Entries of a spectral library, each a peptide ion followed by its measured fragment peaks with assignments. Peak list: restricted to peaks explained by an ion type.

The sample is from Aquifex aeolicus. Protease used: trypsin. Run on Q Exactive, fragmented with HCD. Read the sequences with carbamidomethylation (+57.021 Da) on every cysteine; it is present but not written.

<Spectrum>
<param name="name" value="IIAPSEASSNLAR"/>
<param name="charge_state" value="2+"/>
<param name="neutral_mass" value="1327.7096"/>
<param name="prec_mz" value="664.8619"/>
<mass_to_charge>169.098 175.119 185.094 199.180 227.175 298.213 516.257 551.774 647.346 718.384 847.429 934.456 1031.511 1102.554</mass_to_charge>
<y>8 10 9 51 63 13 57 16 22 32 22 31 100 53</y>
<ion>"internal AP" "y1" "internal PS" "a2" "b2" "b3" "y10++" "y11++" "y6" "y7" "y8" "y9" "y10" "y11"</ion>
</Spectrum>
Probability correct: 99%